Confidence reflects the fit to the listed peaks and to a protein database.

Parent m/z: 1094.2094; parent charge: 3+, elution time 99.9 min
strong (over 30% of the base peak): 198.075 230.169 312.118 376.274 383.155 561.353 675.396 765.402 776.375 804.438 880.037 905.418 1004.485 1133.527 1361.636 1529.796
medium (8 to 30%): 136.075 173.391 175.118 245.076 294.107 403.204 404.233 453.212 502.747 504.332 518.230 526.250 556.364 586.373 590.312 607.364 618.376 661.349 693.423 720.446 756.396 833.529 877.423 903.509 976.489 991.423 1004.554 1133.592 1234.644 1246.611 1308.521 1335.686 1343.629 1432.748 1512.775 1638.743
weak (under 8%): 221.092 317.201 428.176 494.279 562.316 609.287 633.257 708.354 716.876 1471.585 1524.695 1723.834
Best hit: [+229.1629]-SSWADEVELDYGGLPPTTETVENGQK[+229.1629]
ID confidence: confident, 99%
Mods: a TMT 6/10/11-plex tag on the N-terminus and a TMT 6/10/11-plex tag on K26 | Precursor error: -3.8 ppm | Order taken from the database: none
Peak labels:
  905.42 b6
  230.17 tag ion
  765.40 y12²⁺
  776.38 b5
  1133.53 b8
  1004.49 b7
  1361.64 b10
  1529.80 y12
  376.27 y1
  804.44 y5
  561.35 y3
  675.40 y4
  1004.55 y7
  136.08 imm Y
  590.31 b3
  661.35 b4
  903.51 y6
  1234.64 y9
  1638.74 b13
  504.33 y2
  877.42 a6
  1432.75 y11
  404.23 b2
  756.40 y12-H2O²⁺
  1335.69 y10
  1246.61 b9
  1512.78 y12-NH3
  1343.63 b10-H2O
  976.49 a7
  245.08 int. DE
  526.25 int. PPTTE
  1133.59 y8
  716.88 y11²⁺
  221.09 int. YG
  562.32 a3
  1524.70 b11
  317.20 b1

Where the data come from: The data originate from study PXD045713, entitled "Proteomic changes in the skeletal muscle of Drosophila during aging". Sampled organism(s): Drosophila melanogaster. The sample: run type: fraction series; strain: w1118; material: thorax (skeletal muscle), male; mixed conditions: age 1 week and 8 weeks; fraction: 4. The peptides result from digestion with trypsin. Mass spectrometer: Orbitrap Fusion. Fragmentation method: HCD.